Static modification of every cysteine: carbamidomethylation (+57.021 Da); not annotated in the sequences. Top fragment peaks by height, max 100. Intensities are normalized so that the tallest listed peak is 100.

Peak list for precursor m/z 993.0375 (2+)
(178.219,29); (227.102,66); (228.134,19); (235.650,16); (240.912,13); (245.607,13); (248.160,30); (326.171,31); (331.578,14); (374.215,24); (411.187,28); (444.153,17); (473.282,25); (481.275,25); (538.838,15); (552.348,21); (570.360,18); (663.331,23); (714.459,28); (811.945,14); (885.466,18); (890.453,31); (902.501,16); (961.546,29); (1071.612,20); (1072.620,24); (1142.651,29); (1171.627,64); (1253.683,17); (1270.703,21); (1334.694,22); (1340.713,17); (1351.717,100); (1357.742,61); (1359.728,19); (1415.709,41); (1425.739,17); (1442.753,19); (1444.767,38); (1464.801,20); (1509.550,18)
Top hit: VKAGTLPM(ox)PAININDSVTK 0.90
Modified residues: oxidation on M8 | Chemical formula: C86H149N23O28S | Calculated mass: 1984.0663 Da | Bonds covered: 5 of 18 | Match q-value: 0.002 | Protein match: Adenosylhomocysteinase (ahcY, A5FJK3) | Protein positions: 174-192 | Neutral mass: 1984.060 Da
Fragment assignments: 248.160 (y(2)) | 663.331 (y(6)) | 890.453 (y(8)) | 1171.627 (y(11)) | 1415.709 (y(13)) | 570.360 (b(6)) | 1351.717 (y(13)-CH4SO) | 1464.801 (y(14)-CH4SO) | 552.348 (b(6)-H2O)
Looks chimeric with: GCPEVSSQALEDLKVQAR [z=2] - 374.215 (y(3)) | 444.153 (b(4)) | 473.282 (y(4)) | 714.459 (y(6)) | 1071.612 (y(9)) | 1142.651 (y(10)) | 1270.703 (y(11)) | 1357.742 (y(12)) | 1444.767 (y(13))

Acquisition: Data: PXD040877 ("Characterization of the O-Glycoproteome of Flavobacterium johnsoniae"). Species sampled: Flavobacterium johnsoniae UW101. Conditions of this sample: strain: UW101; extract: SDS-PAGE gel bands, trypsin digest. For digestion, trypsin was used. Instrument | Orbitrap Fusion Lumos.